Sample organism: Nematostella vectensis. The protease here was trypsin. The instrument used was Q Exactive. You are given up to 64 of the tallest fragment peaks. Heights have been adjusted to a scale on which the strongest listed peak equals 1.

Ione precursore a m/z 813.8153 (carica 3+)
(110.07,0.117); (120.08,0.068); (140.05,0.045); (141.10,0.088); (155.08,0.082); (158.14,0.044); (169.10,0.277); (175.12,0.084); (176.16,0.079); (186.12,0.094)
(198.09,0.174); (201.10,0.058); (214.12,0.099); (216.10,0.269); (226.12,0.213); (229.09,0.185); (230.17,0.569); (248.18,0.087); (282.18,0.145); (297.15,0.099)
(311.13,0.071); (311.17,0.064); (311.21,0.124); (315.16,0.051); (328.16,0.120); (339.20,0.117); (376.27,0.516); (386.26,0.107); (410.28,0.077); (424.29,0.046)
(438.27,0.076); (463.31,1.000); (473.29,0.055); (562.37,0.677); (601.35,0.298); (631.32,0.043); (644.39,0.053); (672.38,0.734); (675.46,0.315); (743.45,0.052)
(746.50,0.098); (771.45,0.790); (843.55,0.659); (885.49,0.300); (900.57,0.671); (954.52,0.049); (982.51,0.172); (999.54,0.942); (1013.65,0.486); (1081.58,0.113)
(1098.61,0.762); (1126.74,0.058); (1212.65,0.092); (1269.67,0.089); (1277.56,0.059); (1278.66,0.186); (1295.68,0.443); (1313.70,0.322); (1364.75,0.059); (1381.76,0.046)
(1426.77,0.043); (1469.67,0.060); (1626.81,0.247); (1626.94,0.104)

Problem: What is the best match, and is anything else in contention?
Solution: [+229.1629]-GVSQAVNNVNTIIGPALVSK[+229.1629] [0.99]

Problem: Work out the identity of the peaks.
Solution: [(141.10, "internal PA-CO"), (155.08, "internal GP"), (169.10, "internal PA"), (186.12, "internal VN-CO"), (198.09, "internal SQ-H2O"), (201.10, "internal NN-CO"), (214.12, "internal VN"), (216.10, "internal SQ"), (226.12, "internal GPA"), (229.09, "internal NN"), (230.17, "cleaved tag"), (282.18, "internal PAL"), (297.15, "internal VSQ-H2O"), (315.16, "internal VSQ"), (328.16, "internal VNN"), (339.20, "internal IGPA"), (376.27, "y(1)"), (386.26, "b(2)"), (463.31, "y(2)"), (473.29, "b(3)"), (562.37, "y(3)"), (601.35, "b(4)"), (644.39, "a(5)"), (672.38, "b(5)"), (675.46, "y(4)"), (743.45, "a(6)"), (746.50, "y(5)"), (771.45, "b(6)"), (843.55, "y(6)"), (885.49, "b(7)"), (900.57, "y(7)"), (982.51, "b(8)-NH3"), (999.54, "b(8)"), (1013.65, "y(8)"), (1081.58, "b(9)-NH3"), (1098.61, "b(9)"), (1126.74, "y(9)"), (1212.65, "b(10)"), (1295.68, "b(11)-H2O"), (1313.70, "b(11)"), (1426.77, "b(12)")]

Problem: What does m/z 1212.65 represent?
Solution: m/z 1212.65 corresponds to b(10), i.e. the first 10 residues (GVSQAVNNVN), charge 1+.